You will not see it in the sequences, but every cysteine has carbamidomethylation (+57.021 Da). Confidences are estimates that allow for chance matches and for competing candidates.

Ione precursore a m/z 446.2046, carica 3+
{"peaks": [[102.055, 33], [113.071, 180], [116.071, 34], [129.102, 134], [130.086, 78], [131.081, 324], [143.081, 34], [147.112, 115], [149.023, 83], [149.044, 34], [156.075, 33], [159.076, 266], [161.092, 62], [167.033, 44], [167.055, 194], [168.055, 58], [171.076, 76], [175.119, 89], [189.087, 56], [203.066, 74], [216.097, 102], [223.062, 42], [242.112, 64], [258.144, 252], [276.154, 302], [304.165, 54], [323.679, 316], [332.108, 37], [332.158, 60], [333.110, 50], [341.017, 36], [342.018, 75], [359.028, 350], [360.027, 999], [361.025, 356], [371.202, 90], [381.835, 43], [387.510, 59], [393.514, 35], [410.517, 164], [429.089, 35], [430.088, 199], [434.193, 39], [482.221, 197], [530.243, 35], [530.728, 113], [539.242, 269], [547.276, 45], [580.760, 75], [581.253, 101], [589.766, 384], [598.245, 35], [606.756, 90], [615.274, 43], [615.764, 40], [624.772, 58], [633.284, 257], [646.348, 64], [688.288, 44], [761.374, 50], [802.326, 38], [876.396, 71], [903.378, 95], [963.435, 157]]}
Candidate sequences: {"ASTNSDDVRDEK": 0.99}
Calculated mass: 1335.5903 Da
Error: +1.3 ppm
From protein: Glucose-6-phosphate 1-dehydrogenase (G6PD, P11413)
Organism: Homo sapiens
Observed mass: 1335.592 Da
Peptide ends: one end was not made by the enzyme
Order not shown by the fragments: R9-D10
Peak identities:
mz,ion
102.055,imm(E)
129.102,y1-H2O
130.086,y1-NH3
131.081,a2
147.112,y1
159.076,b2
161.092,internal ST-CO
171.076,internal ST-H2O
189.087,internal ST
203.066,internal SD
216.097,internal TN
242.112,b3-H2O
258.144,y2-H2O
276.154,y2
323.679,y5++
371.202,internal DVR
393.514,y10+++
482.221,y8++
530.728,y9-NH3++
539.242,y9++
547.276,y4
580.760,y10-H2O++
581.253,y10-NH3++
589.766,y10++
624.772,y11-NH3++
633.284,y11++
646.348,y5
761.374,y6
876.396,y7
963.435,y8

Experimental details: The biological source of the sample is Homo sapiens. Conditions of this sample: strain: HEK293T; material: immunoprecipitated Flag-tagged G6PD (gel band); extract: anti-Flag immunoprecipitation, in-gel tryptic digest. Digestion enzyme: trypsin. The fragmentation method was HCD, and the measurements were made on Q Exactive.